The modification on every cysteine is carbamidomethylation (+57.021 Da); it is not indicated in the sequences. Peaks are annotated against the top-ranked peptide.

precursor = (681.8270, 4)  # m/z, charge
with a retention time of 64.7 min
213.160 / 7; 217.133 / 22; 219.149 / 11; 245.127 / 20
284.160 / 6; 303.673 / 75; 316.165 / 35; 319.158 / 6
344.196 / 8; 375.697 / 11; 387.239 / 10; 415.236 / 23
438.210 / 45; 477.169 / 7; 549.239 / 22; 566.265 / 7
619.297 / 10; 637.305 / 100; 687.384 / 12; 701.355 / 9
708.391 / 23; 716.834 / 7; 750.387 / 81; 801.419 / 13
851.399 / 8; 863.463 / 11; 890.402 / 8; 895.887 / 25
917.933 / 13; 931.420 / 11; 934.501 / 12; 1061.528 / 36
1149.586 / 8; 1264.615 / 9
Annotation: y4 at 438.210; y5 +Q at 566.265; y6 +A at 637.305; y6(2+) at 319.158; y7 +I at 750.387; y7(2+) at 375.697; y8 +I at 863.463; y9 +A at 934.501; y12 +SGA at 1149.586; y13 +D at 1264.615; y14(2+) +H at 701.355; y18(2+) at 917.933; b3 +APF at 316.165; b4 +V at 415.236; b9 at 890.402; b18(2+) at 895.887; b19(2+) +A at 931.420; y5-NH3 at 549.239; a4 at 387.239; int PF-CO at 217.133; int PF at 245.127; int PFV at 344.196
Best hit: APFVGTGMEYQAAHDSGAAIIAQHN[Ammonia-loss]GK - less likely, 35%
Precursor neutral mass: 2723.279 Da

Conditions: Sample from Streptococcus mutans serotype C. The digesting enzyme was trypsin. The measurements were made on Q Exactive HF.